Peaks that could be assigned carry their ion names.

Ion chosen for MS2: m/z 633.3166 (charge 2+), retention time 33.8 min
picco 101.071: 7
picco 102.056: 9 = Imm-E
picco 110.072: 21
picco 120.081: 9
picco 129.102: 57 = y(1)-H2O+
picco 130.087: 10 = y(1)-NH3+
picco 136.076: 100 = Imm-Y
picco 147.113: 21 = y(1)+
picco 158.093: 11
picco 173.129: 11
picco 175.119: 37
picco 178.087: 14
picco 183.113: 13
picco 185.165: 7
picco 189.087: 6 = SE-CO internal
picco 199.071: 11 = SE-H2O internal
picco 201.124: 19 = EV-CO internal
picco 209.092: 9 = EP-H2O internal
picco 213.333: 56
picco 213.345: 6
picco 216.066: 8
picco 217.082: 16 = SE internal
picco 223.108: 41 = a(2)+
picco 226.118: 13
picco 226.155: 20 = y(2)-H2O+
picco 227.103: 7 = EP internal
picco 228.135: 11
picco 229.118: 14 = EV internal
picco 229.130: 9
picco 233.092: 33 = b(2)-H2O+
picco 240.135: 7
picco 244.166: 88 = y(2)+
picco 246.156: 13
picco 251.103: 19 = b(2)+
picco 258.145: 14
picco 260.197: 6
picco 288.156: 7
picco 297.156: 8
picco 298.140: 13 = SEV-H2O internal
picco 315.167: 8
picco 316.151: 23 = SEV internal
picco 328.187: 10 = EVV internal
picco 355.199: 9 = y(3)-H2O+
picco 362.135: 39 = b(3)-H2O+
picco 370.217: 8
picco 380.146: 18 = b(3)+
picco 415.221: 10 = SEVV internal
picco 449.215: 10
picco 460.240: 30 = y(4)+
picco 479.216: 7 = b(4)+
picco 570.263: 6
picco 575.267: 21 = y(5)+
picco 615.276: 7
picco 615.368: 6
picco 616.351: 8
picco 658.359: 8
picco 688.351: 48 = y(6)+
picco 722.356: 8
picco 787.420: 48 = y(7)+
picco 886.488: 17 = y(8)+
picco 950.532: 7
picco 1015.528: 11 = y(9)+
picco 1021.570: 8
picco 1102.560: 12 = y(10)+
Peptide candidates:
* YSEVVLDSEPK: firm
Error: -0.0 ppm; Explained intensity: 68%; Taxon: Homo sapiens; Precursor neutral mass: 1264.619 Da; Order taken from the database: S8-E9

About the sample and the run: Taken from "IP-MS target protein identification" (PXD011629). The proteins were cleaved with trypsin. Fragment ions were generated by HCD.